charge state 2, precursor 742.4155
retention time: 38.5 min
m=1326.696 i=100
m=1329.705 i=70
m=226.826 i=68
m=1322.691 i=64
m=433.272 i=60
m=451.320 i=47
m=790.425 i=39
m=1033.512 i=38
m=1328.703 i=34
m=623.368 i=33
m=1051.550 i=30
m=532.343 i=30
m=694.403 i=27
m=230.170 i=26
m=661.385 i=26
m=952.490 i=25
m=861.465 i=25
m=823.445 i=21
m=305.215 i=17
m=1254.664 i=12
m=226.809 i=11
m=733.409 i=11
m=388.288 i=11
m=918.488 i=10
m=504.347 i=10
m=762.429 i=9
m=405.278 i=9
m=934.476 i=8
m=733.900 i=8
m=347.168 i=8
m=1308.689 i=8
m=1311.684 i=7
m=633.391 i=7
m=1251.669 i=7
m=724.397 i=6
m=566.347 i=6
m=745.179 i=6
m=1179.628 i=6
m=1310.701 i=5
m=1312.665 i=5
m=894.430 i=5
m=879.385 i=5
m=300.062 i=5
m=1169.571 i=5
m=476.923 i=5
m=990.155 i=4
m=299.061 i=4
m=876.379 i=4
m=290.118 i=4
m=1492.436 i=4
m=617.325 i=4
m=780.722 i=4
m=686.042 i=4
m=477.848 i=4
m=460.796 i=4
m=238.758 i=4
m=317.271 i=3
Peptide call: [TMTpro]-QVEEAGDK[TMTpro] 0.99
Mods: a TMTpro tag on the N-terminus and a TMTpro tag on K8
Formula: C51[13C]14H108N12[15N]4O22
Precursor error: -0.7 ppm
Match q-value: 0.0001
Annotated peaks: 433.272 -> b(1) | 451.320 -> y(1) | 790.425 -> b(4) | 1033.512 -> b(7) | 623.368 -> y(3) | 1051.550 -> y(7) | 532.343 -> b(2) | 694.403 -> y(4) | 661.385 -> b(3) | 952.490 -> y(6) | 861.465 -> b(5) | 823.445 -> y(5) | 305.215 -> tag ion | 733.409 -> p-H2O++ | 918.488 -> b(6) | 504.347 -> a(2) | 762.429 -> a(4) | 405.278 -> a(1) | 934.476 -> y(6)-H2O | 733.900 -> p-NH3++ | 633.391 -> a(3) | 566.347 -> y(2)

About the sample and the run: The protease here was trypsin. The instrument in this experiment was Orbitrap Fusion Lumos.